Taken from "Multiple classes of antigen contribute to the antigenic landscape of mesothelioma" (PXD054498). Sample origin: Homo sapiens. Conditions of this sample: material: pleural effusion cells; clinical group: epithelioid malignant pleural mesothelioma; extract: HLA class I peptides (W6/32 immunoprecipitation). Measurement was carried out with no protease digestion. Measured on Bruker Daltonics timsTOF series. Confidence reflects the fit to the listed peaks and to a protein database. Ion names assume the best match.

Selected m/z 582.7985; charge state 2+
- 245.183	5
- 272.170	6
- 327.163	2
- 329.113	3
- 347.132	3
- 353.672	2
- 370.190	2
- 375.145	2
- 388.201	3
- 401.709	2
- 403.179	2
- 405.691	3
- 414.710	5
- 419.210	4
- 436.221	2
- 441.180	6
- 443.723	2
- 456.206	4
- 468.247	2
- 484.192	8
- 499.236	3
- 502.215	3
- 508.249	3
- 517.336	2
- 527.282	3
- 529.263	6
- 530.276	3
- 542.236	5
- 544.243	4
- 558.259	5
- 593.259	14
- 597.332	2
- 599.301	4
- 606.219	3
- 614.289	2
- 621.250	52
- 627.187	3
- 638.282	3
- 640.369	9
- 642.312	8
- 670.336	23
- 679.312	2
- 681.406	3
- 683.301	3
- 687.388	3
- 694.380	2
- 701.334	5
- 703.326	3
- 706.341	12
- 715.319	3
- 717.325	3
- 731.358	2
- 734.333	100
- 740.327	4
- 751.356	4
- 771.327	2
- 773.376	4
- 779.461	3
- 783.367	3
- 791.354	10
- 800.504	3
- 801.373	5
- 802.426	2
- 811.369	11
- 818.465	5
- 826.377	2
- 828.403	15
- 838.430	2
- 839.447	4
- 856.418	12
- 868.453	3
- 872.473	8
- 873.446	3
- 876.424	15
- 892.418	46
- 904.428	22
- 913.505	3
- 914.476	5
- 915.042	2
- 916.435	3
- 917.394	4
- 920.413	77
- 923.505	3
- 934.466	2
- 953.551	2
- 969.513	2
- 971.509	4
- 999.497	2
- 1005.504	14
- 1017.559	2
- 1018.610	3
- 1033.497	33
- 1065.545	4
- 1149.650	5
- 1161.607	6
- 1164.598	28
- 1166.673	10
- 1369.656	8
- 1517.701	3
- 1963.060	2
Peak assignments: 245.183 y2 +IL; 681.406 y5 +HLW; 818.465 y6 +H; 1017.559 y8 +AQ; 347.132 b3 +M(ox)AQ; 484.192 b4 +H; 621.250 b5 +H; 734.333 b6 +L; 920.413 b7 +W; 1033.497 b8 +I; 670.336 b6-CH4SO; 856.418 b7-CH4SO; 508.249 b8-H2O(2+); 593.259 a5; 706.341 a6; 892.418 a7; 1005.504 a8; 1164.598 prec; 388.201 int HHL; 403.179 int QHH
Peptide call: M(ox)AQHHLWIL
Certainty: very high, 99%
Alternatives: none close
Formula: C54H81N15O12S
Intensity explained: 57%
Cleavages seen: 7 of 8
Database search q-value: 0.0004
Observed mass: 1163.582 Da